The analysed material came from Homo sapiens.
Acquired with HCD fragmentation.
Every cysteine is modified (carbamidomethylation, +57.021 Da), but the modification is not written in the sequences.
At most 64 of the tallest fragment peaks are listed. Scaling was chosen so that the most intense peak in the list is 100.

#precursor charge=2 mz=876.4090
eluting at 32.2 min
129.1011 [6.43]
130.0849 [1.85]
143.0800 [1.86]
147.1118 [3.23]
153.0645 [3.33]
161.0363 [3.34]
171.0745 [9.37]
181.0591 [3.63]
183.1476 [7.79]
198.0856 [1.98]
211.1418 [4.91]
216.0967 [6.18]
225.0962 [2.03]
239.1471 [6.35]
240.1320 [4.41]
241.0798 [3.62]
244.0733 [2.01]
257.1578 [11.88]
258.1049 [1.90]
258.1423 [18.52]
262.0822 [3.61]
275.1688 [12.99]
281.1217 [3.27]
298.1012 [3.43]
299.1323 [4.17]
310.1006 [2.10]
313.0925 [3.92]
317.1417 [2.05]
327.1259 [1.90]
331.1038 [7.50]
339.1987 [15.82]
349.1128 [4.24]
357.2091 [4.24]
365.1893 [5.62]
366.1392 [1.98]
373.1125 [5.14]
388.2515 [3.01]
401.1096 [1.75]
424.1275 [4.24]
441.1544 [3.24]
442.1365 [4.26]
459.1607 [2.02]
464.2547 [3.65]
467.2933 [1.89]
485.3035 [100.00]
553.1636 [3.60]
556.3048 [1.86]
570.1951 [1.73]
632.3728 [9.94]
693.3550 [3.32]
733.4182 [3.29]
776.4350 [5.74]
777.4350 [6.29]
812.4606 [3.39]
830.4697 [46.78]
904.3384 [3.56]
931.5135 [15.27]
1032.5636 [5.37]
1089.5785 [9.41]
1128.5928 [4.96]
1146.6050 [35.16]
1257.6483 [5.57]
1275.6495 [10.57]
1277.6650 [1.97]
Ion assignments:
- 129.1011: y1-H2O
- 130.0849: y1-NH3
- 147.1118: y1
- 183.1476: internal PI-CO
- 198.0856: internal SQ-H2O
- 211.1418: internal PI
- 216.0967: internal SQ
- 244.0733: b2-H2O
- 257.1578: y2-H2O
- 258.1049: internal QE
- 258.1423: y2-NH3
- 262.0822: b2
- 275.1688: y2
- 299.1323: internal TSQ-H2O
- 317.1417: internal TSQ
- 331.1038: b3-H2O
- 339.1987: internal PIQ
- 349.1128: b3
- 388.2515: y3
- 459.1607: b4-H2O
- 467.2933: y4-H2O
- 485.3035: y4
- 556.3048: internal PTFPI
- 632.3728: y5
- 693.3550: y13-H2O²⁺
- 733.4182: y6
- 812.4606: y7-H2O
- 830.4697: y7
- 904.3384: b9-H2O
- 931.5135: y8
- 1032.5636: y9
- 1089.5785: y10
- 1128.5928: y11-H2O
- 1146.6050: y11
- 1257.6483: y12-H2O
- 1275.6495: y12
Call: CTSQEGGTTPTFPIQK
P(correct): 99%
Mods: only the fixed ones | Monoisotopic mass: 1750.8196 Da | Bonds covered: 14 of 15 | Neutral mass: 1750.803 Da